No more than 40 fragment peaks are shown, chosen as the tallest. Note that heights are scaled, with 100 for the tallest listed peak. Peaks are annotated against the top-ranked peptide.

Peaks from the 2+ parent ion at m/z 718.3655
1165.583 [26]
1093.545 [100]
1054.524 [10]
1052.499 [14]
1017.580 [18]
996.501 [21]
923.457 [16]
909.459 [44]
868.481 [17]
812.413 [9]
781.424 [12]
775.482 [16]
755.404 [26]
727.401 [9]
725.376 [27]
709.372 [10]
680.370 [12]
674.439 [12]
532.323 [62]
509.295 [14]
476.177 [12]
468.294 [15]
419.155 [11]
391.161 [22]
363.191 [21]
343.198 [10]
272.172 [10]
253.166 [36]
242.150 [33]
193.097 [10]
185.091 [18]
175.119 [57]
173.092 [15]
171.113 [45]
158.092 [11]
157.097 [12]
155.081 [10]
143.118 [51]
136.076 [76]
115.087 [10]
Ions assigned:
ion	m/z
a2	143.118
internal AT-H2O	155.081
internal PS-CO	157.097
y1-NH3	158.092
b2	171.113
internal AT	173.092
y1	175.119
internal PS	185.091
b3	242.150
y2	272.172
b4	343.198
y4	468.294
precursor-H2O^2	709.372
y6	725.376
y7	812.413
y8	909.459
y9	996.501
y10	1093.545
Top candidate: GLATPSPSPC(cam)PVPR (strong, 90%)
Modified residues: carbamidomethylation on C10; Chemical formula: C62H102N18O19S; Intensity explained: 52%; Bonds covered: 10 of 13

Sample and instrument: The sample was prepared from Homo sapiens. The digestion used trypsin. The spectra were recorded with HCD fragmentation.